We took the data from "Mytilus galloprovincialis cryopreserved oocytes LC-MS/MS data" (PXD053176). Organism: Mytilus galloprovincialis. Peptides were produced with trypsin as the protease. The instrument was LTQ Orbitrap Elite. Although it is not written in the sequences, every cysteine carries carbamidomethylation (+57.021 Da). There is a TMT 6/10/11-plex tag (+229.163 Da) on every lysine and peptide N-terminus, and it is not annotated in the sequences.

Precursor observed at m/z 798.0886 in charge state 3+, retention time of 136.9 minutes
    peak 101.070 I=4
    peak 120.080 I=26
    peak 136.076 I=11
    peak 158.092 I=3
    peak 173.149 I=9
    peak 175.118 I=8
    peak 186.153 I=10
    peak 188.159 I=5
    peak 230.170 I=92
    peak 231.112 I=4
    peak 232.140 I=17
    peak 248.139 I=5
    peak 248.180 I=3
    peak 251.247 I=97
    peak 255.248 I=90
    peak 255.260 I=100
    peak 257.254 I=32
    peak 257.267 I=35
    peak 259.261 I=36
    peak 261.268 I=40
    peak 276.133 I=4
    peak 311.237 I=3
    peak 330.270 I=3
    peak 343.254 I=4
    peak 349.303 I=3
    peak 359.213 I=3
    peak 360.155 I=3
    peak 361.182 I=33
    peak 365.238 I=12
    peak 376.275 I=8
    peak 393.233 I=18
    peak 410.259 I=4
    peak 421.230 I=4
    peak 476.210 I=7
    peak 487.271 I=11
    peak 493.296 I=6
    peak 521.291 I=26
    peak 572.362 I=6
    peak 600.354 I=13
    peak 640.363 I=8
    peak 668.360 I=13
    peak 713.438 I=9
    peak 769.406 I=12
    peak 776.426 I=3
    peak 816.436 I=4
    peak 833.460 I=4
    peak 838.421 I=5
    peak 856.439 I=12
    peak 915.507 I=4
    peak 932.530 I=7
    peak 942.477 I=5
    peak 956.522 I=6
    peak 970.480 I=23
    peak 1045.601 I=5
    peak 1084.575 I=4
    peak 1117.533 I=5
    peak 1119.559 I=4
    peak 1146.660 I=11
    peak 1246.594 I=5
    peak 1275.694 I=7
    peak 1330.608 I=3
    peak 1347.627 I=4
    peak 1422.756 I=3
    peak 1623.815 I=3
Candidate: YQFTSNFETIVKDEGR
Conf.: 99%
Competing matches: none close
Modifications: only the fixed ones
Elemental formula: C102[13C]8H168N24[15N]2O33
Calculated mass: 2391.2476 Da
Precursor error: -1.5 ppm
Intensity explained: 42%
Cleavages seen: 15 of 15
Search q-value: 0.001
Protein's organism: Mytilus galloprovincialis
Precursor neutral mass: 2391.244 Da
Termini: one end was not made by the enzyme
Order not fixed by the main ion series: none
Matched peaks:
    peak 101.070 I=4 = Imm-Q
    peak 120.080 I=26 = Imm-F
    peak 136.076 I=11 = Imm-Y
    peak 158.092 I=3 = y1-NH3
    peak 173.149 I=9 = unknown
    peak 175.118 I=8 = y1
    peak 186.153 I=10 = unknown
    peak 188.159 I=5 = unknown
    peak 230.170 I=92 = tag ion
    peak 231.112 I=4 = unknown
    peak 232.140 I=17 = y2
    peak 248.139 I=5 = unknown
    peak 248.180 I=3 = unknown
    peak 251.247 I=97 = unknown
    peak 255.248 I=90 = unknown
    peak 255.260 I=100 = unknown
    peak 257.254 I=32 = unknown
    peak 257.267 I=35 = unknown
    peak 259.261 I=36 = unknown
    peak 261.268 I=40 = unknown
    peak 276.133 I=4 = unknown
    peak 311.237 I=3 = unknown
    peak 330.270 I=3 = unknown
    peak 343.254 I=4 = unknown
    peak 349.303 I=3 = unknown
    peak 359.213 I=3 = unknown
    peak 360.155 I=3 = unknown
    peak 361.182 I=33 = y3
    peak 365.238 I=12 = a1
    peak 376.275 I=8 = unknown
    peak 393.233 I=18 = b1
    peak 410.259 I=4 = unknown
    peak 421.230 I=4 = unknown
    peak 476.210 I=7 = y4
    peak 487.271 I=11 = unknown
    peak 493.296 I=6 = a2
    peak 521.291 I=26 = b2
    peak 572.362 I=6 = internal-VKD
    peak 600.354 I=13 = unknown
    peak 640.363 I=8 = a3
    peak 668.360 I=13 = b3
    peak 713.438 I=9 = unknown
    peak 769.406 I=12 = b4
    peak 776.426 I=3 = unknown
    peak 816.436 I=4 = y5-NH3
    peak 833.460 I=4 = y5
    peak 838.421 I=5 = b5-H2O
    peak 856.439 I=12 = b5
    peak 915.507 I=4 = y6-NH3
    peak 932.530 I=7 = y6
    peak 942.477 I=5 = unknown
    peak 956.522 I=6 = unknown
    peak 970.480 I=23 = b6
    peak 1045.601 I=5 = y7
    peak 1084.575 I=4 = unknown
    peak 1117.533 I=5 = b7
    peak 1119.559 I=4 = unknown
    peak 1146.660 I=11 = y8
    peak 1246.594 I=5 = b8
    peak 1275.694 I=7 = y9
    peak 1330.608 I=3 = b9-NH3
    peak 1347.627 I=4 = b9
    peak 1422.756 I=3 = y10
    peak 1623.815 I=3 = unknown